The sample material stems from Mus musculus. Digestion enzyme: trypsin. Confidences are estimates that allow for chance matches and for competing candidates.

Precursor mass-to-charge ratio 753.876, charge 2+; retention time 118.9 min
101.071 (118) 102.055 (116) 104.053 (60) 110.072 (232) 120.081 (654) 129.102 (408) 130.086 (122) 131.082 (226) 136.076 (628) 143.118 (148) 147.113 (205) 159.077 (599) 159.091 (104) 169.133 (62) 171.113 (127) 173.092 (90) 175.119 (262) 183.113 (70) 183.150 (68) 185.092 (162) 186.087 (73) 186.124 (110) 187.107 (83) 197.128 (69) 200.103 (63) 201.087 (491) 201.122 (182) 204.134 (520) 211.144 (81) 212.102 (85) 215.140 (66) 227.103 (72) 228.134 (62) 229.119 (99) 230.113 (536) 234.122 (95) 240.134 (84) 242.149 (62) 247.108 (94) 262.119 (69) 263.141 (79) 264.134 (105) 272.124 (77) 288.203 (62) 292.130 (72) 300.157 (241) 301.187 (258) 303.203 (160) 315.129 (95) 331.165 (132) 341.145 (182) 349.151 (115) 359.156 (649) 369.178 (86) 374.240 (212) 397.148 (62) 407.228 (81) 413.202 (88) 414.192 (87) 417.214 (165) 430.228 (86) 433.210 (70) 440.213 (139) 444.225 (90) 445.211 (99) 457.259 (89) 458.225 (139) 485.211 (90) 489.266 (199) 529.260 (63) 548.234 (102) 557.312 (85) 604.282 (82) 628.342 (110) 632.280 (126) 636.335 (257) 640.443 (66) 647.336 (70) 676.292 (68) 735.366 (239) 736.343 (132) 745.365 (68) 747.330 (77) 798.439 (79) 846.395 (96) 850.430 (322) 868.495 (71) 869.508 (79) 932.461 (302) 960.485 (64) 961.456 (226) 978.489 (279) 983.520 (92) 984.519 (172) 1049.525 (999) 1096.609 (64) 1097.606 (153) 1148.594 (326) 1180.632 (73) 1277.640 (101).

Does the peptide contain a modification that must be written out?
Negative.

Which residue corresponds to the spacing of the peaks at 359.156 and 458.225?
The difference is 99.069, which corresponds to valine (V), residue mass 99.068.

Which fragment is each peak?
mz,ion
147.113,y1
204.134,y2
303.203,y3
374.240,y4
489.266,y5
636.335,y6
850.430,y8
978.489,y9
1049.525,y10
1148.594,y11
1277.640,y12
159.077,b2
230.113,b3
359.156,b4
458.225,b5
529.260,b6
129.102,y1-H2O
130.086,y1-NH3
186.124,y2-H2O
187.107,y2-NH3
960.485,y9-H2O
961.456,y9-NH3
212.102,b3-H2O
341.145,b4-H2O
440.213,b5-H2O
131.082,a2
430.228,a5
745.365,precursor-NH3 2+
143.118,int. VA-CO
171.113,int. VA
173.092,int. AE-CO
200.103,int. AQ
201.087,int. AE
201.122,int. EV-CO
228.134,int. AVG
229.119,int. EV
272.124,int. AAE
300.157,int. AEV
315.129,int. AQD
433.210,int. VFDA
101.071,Imm-Q
102.055,Imm-E
120.081,Imm-F

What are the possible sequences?
SAAEVAQDVFDAVGK, secure, 99%